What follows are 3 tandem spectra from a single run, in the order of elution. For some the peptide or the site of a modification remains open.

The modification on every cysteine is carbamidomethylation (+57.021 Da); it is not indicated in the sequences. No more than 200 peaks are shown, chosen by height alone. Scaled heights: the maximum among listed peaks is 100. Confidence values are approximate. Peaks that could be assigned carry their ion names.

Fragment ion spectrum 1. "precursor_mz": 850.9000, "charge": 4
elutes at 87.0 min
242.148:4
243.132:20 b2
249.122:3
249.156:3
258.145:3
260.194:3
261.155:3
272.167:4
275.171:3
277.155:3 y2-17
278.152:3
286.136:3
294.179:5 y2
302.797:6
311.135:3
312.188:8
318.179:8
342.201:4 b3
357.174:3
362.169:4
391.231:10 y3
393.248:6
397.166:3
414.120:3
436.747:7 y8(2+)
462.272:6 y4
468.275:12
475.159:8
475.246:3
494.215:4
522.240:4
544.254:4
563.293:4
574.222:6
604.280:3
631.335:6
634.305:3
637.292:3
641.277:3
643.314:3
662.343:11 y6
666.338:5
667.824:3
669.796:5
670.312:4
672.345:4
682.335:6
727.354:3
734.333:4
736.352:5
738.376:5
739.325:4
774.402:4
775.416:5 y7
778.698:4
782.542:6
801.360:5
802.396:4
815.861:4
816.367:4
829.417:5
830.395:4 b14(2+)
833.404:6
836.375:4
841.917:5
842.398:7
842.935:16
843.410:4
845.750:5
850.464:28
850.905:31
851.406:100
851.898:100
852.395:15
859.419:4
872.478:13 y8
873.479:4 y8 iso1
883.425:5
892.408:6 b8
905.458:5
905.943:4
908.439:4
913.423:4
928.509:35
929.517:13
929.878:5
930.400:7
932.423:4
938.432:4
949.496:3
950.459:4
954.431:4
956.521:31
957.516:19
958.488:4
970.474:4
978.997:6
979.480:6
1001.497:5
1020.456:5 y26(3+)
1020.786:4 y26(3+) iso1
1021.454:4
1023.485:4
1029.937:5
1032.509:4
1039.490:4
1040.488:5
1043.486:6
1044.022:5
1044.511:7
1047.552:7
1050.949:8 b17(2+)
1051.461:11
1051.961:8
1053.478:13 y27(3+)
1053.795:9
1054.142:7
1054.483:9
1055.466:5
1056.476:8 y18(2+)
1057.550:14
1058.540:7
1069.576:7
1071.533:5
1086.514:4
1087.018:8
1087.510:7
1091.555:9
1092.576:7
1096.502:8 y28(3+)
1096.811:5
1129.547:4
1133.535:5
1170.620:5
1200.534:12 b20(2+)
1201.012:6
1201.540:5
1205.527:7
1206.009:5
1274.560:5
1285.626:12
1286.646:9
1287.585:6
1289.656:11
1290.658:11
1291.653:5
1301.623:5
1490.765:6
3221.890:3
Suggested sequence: IEVEQALAHPYLEQYYDPSDEPIAEAPFK, carrying a potassium ion in place of a proton (+37.956 Da) at an undetermined site - possible
Observed mass: 3399.571 Da

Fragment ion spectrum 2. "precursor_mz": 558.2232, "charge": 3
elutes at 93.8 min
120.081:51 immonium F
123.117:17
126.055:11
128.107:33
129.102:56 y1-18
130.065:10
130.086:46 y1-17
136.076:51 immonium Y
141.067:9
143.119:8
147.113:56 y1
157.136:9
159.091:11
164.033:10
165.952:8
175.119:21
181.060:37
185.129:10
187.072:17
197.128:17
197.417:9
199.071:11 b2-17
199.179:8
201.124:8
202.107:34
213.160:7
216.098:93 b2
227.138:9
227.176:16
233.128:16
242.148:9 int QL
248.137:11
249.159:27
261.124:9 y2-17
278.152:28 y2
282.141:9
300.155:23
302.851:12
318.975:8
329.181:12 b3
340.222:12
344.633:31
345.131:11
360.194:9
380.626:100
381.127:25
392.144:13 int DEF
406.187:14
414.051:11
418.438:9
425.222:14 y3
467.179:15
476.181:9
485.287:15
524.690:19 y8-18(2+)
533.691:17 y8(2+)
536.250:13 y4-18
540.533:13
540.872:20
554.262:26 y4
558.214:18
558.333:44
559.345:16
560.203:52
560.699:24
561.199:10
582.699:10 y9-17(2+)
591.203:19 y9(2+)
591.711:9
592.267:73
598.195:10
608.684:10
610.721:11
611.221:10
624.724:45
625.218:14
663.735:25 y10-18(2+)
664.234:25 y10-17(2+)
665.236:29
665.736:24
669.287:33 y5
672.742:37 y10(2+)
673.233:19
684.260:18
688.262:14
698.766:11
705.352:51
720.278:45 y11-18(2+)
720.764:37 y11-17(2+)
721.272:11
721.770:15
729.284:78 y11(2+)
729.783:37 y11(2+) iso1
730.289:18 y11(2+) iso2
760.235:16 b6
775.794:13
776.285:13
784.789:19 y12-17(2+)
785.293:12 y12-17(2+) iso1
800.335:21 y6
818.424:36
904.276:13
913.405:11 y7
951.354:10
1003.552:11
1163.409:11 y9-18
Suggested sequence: SQLYDDLMDEFMK with a calcium ion in place of two protons (+37.947 Da); the site is not settled - probable
Taxon: Mus musculus; Observed mass: 1671.648 Da

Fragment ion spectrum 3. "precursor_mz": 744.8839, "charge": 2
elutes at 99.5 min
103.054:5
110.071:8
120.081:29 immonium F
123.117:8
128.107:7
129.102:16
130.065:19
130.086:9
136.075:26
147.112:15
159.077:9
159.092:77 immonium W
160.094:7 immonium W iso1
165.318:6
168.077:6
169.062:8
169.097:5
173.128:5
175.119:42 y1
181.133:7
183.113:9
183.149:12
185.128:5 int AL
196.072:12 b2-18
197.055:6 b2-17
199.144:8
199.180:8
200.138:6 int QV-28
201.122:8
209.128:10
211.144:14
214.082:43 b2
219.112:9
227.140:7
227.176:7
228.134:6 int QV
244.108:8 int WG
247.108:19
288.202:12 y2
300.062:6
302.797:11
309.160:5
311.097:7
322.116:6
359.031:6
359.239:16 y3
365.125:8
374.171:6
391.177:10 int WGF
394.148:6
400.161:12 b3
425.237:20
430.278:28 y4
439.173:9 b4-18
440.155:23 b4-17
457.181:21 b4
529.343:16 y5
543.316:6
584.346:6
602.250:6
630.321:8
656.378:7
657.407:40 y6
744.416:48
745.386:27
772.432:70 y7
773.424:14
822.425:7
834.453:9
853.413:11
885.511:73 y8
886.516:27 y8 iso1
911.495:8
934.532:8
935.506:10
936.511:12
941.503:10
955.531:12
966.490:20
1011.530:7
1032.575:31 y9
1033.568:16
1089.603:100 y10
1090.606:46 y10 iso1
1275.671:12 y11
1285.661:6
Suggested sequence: [+42.0106]-GNWGFLDQVAALR - likely
Observed mass: 1487.753 Da

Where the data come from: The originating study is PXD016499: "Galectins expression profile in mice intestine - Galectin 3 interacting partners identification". Taxonomy: Mus musculus. Sample details: strain: C57BL/6; material: jejunum enterocytes. The peptides result from digestion with trypsin. Precursors were fragmented using HCD.